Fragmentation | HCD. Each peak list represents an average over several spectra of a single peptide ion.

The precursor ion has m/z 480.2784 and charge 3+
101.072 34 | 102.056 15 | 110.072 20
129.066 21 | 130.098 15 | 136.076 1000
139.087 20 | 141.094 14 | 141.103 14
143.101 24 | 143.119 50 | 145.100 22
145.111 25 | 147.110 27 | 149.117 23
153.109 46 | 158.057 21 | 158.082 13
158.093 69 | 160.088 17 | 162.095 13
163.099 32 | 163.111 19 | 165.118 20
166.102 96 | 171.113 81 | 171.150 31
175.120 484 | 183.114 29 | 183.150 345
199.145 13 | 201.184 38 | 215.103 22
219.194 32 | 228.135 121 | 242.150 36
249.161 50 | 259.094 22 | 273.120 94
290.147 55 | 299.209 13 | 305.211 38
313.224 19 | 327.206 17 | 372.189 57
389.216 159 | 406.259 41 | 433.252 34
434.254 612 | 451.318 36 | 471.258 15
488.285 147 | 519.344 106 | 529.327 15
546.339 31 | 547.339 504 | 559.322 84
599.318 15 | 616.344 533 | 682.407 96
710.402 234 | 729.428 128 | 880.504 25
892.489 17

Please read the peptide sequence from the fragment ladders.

For the precursor at m/z 480.2784 in charge state 3+, the neutral mass is 1437.813 Da.

y series read C-terminus first; origin at water plus a proton (19.018):
y1 175.120: +156.102 = R
y2 290.147: +115.027 = D
y3 389.216: +99.069 = V
y4 488.285: +99.069 = V
y5 559.322: +71.037 = A
y6 616.344: +57.022 = G
y7 729.428: +113.084 = L/I
y8 892.489: +163.061 = Y
Beyond the last y ion, up to the whole peptide (MH+): 546.33 = maybe E + L/I, after taking off the terminal +304.21; order not shown

b ladder, read from the N-terminal end, beginning with a proton (1.007):
b1 434.254: +433.247 = E with the terminal +304.21
b2 547.339: +113.085 = L/I
b3 710.402: +163.063 = Y
b5 880.504: +170.102 = maybe A + V, or G + L/I; order not shown

We match the spectrum to [iTRAQ8plex]-ELYLGAVVDR, calculated mass 1437.813 Da. The masses do not tell L from I, so that choice is not read from the ladders.

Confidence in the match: confident
Annotated peaks:
- y1, 175.120
- y2, 290.147
- y3, 389.216
- y4, 488.285
- y5, 559.322
- y6, 616.344
- y7, 729.428
- y8, 892.489
- b1, 434.254
- b2, 547.339
- b3, 710.402
- b5, 880.504
- y1-NH3, 158.093
- y2-NH3, 273.120
- y3-NH3, 372.189
- y4-NH3, 471.258
- y6-NH3, 599.318
- b2-H2O, 529.327
- a1, 406.259
- a2, 519.344
- a3, 682.407
- internal GA-CO, 101.072
- internal GA, 129.066
- internal LG-CO, 143.119
- internal LG, 171.113
- internal VV-CO, 171.150
- internal VV, 199.145
- internal VD, 215.103
- internal GAV, 228.135
- internal LGA, 242.150
- internal GAVV, 327.206
- Imm-E, 102.056
- Imm-Y, 136.076
- intact tag, 305.211